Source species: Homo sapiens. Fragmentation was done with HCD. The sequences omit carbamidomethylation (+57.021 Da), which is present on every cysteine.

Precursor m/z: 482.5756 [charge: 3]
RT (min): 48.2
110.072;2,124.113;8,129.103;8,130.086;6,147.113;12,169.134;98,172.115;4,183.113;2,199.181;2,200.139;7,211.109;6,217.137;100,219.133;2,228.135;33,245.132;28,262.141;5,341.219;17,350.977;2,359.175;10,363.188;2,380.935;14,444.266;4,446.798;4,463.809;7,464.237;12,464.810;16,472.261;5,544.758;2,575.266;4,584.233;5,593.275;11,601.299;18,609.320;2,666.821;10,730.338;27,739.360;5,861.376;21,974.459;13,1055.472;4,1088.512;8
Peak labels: 147.11 y1 +K, 262.14 y2 +D, 363.19 y3 +T, 464.24 y4 +T, 593.28 y5 +E, 730.34 y6 +H, 861.38 y7 +M, 974.46 y8 +L, 1088.51 y9 +N, 544.76 y9 2+, 601.30 y10 2+ +L, 666.82 y11 2+ +M, 245.13 b2 +IM, 472.26 b4 +LN, 129.10 y1-H2O, 130.09 y1-NH3, 575.27 y5-H2O, 217.14 a2, 444.27 a4, 200.14 internal LN-CO, 228.14 internal LN, 341.22 internal LNL, 359.18 internal MLN, 110.07 H immonium
Putative peptide: IMLNLMHETTDK, 0.99
Precursor error: -0.3 ppm
Bond coverage: 11 of 11
From protein: Anterior gradient protein 3 (AGR3, Q8TD06)
Protein positions: 96-107
Organism: Homo sapiens
Observed mass: 1444.705 Da
Order not shown by the fragments: none